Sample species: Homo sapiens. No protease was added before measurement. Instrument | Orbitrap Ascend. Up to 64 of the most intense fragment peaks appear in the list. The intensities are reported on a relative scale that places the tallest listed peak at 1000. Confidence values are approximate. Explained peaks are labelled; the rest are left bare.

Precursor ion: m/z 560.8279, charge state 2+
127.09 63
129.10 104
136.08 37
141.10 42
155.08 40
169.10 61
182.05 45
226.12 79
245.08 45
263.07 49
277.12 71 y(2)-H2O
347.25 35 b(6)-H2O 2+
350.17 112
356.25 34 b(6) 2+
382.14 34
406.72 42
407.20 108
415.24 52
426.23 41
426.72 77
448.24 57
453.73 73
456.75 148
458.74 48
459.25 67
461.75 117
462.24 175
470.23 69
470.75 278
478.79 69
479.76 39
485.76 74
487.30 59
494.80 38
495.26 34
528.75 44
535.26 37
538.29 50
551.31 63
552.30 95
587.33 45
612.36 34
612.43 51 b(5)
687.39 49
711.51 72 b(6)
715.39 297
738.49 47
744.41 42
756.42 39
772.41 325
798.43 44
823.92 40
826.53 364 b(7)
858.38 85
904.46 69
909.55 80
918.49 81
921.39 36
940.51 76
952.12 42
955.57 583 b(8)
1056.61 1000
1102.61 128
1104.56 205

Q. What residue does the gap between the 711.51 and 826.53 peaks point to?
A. The distance between the peaks is 115.02, which fits the residue mass of aspartate (D), 115.03.

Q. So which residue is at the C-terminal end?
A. Phenylalanine [F].

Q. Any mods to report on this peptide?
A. None.

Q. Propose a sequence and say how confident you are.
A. RKKAKVDEF
Conf.: 85%
Competing matches: something unlisted (15%)

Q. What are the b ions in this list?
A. b5, b6, b7 and b8.

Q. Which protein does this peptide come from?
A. Ribosomal protein uL16-like (RPL10L, Q96L21), residues 38 to 46 (shared; other genes: 1).